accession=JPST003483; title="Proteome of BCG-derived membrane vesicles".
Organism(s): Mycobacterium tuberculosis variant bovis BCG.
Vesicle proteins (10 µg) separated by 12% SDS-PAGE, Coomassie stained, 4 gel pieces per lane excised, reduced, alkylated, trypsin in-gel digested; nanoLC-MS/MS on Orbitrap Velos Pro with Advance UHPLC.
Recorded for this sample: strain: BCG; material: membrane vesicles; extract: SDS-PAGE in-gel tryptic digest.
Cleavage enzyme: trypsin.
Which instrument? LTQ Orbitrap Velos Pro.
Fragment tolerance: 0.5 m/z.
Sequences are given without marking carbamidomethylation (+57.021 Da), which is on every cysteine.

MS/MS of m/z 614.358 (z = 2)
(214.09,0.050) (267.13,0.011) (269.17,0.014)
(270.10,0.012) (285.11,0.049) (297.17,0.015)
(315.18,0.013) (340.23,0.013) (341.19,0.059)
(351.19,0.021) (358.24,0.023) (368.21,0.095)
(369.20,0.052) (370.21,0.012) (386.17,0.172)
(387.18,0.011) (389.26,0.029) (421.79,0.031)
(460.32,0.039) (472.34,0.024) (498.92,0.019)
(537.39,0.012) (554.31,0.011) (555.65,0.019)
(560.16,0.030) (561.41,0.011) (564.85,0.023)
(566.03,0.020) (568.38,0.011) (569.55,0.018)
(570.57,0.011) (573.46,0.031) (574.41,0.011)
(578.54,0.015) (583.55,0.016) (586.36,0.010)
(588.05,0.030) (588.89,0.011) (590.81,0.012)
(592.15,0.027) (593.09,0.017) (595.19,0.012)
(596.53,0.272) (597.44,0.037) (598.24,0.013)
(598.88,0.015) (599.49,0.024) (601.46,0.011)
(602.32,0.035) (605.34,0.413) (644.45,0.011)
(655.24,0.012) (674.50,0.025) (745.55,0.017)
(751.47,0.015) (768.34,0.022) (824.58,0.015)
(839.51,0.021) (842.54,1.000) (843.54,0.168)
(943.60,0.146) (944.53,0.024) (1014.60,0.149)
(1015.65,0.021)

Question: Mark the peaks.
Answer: 214.09 (b2), 285.11 (b3), 358.24 (a4), 368.21 (b4-18), 386.17 (b4), 387.18 (b4 iso1), 389.26 (y3), 421.79 (y8^2), 460.32 (y4), 472.34 (y9^2), 564.85 (y11^2), 573.46 (y5), 574.41 (y5 iso1), 605.34 (precursor-18^2), 674.50 (y6), 768.34 (b8), 839.51 (b9), 842.54 (y8), 843.54 (y8 iso1), 943.60 (y9), 944.53 (y9 iso1), 1014.60 (y10), 1015.65 (y10 iso1)

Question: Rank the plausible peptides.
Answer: VNATPATLATLR - firm

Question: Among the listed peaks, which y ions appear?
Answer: y3, y4, y5, y6, y8, y9, y10 and y11.

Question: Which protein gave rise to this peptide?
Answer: Holliday junction branch migration complex subunit RuvA (ruvA, P9WGW3), residues 28 to 39.